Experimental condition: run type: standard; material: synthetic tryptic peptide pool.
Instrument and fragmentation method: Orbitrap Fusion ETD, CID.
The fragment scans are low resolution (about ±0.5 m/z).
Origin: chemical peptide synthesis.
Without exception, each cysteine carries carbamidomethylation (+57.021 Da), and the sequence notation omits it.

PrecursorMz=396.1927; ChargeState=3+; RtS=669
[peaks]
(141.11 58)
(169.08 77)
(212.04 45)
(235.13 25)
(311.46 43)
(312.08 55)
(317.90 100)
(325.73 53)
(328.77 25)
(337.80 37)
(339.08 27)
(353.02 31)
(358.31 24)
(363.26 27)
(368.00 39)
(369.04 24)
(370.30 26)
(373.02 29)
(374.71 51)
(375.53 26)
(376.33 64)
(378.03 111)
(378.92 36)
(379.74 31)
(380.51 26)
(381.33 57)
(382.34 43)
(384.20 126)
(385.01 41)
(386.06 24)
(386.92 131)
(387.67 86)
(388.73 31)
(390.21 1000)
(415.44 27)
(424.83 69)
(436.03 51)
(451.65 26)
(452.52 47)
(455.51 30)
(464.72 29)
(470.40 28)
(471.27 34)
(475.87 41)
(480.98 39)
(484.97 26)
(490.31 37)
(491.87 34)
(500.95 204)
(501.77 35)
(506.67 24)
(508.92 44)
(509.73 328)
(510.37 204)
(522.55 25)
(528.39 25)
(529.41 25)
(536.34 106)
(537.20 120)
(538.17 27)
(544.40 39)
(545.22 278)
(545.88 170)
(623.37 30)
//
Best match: PAGLSSHTCTR (99%)
PTMs: only the fixed ones; Formula: C47H79N17O17S; Calculated mass: 1185.5561 Da; Explained intensity: 45%; Bond coverage: 4 of 10; Precursor neutral mass: 1185.556 Da; Termini: one end was not made by the enzyme
Peak assignments: {"537.20": "y4", "509.73": "y9^2+", "545.22": "y10^2+", "169.08": "b2", "339.08": "b4", "500.95": "y9-H2O^2+", "536.34": "y10-H2O^2+", "390.21": "precursor-H2O^3+", "538.17": "y4 isotope"}